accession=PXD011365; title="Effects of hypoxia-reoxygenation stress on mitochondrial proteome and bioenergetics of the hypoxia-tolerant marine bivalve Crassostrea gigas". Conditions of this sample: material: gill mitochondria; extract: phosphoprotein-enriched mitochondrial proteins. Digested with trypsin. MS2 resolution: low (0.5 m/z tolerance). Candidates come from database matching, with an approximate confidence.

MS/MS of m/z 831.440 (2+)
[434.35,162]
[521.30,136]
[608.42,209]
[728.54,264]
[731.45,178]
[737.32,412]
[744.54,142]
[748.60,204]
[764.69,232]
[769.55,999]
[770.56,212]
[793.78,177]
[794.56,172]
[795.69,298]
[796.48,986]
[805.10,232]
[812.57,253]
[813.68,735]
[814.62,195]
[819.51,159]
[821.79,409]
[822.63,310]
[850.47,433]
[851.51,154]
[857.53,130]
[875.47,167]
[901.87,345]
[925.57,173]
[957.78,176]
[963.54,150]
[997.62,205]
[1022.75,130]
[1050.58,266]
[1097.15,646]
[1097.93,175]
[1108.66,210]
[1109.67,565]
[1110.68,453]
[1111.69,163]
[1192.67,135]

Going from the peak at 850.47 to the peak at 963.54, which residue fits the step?
Observed 113.07, residue mass 113.08, matched to leucine or isoleucine (L/I).

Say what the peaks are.
434.35 = y4, 521.30 = y5 +S, 608.42 = y6 +S, 737.32 = y7 +E, 850.47 = y8 +L, 963.54 = y9 +L, 1050.58 = y10 +S, 1192.67 = y12 +AA, 812.57 = b8, 925.57 = b9 +L, 851.51 = y8 M+1

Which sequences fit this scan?
* LNLEAASLLESSGTTR 99%